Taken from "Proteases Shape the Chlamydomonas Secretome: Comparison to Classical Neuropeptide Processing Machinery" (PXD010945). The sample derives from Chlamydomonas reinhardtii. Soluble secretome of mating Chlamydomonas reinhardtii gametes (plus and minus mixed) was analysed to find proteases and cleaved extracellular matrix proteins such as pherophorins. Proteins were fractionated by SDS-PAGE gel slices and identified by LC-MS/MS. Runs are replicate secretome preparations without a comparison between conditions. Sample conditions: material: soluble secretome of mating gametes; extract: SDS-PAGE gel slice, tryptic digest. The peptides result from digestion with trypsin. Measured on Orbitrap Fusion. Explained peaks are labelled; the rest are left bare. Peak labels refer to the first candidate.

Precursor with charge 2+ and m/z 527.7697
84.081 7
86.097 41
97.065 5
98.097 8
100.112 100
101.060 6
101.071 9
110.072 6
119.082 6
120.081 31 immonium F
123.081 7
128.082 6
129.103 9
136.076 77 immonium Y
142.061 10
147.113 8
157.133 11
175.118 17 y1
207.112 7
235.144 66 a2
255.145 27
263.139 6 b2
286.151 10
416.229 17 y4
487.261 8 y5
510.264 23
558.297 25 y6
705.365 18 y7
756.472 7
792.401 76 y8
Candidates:
1) YVSFAAPGSR (99%)
Mods: none; Molecular formula: C48H71N13O14; Monoisotopic mass: 1053.5243 Da; Mass error: +0.5 ppm; Matched intensity: 52%; From protein: Fe2OG dioxygenase domain-containing protein (CHLRE_09g408464v5, A0A2K3DFG2); Residues: 553-562; Order taken from the database: Y1-V2, P7-S9